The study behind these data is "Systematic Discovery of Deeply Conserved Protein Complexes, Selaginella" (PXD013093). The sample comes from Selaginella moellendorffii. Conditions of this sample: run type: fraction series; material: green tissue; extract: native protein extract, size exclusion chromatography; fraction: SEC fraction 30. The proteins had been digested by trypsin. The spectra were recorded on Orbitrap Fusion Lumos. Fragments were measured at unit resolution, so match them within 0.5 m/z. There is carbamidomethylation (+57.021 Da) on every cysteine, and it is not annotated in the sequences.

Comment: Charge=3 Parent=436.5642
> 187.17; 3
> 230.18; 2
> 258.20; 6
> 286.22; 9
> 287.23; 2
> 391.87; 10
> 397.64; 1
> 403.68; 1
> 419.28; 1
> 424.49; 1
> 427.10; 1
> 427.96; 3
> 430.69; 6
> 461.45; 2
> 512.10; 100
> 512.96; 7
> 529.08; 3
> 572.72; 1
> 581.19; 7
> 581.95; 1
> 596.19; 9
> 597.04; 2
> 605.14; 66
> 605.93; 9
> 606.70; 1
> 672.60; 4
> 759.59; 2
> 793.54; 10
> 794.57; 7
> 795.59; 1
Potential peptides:
  VWTKPWESFK | almost certain
Formula: C65H90N14O15
Monoisotopic mass: 1306.6710 Da
Mass error: -0.2 ppm
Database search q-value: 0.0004
Measured neutral mass: 1306.671 Da
Residues whose order the peaks leave open: T3-K4, P5-F9
Explained peaks: 286.22 (b_2); 430.69 (parent-H2O^3+); 512.10 (y_8^2+); 581.19 (b_9^2+); 596.19 (y_9-H2O^2+ or y_9-NH3^2+); 605.14 (y_9^2+); 793.54 (y_6)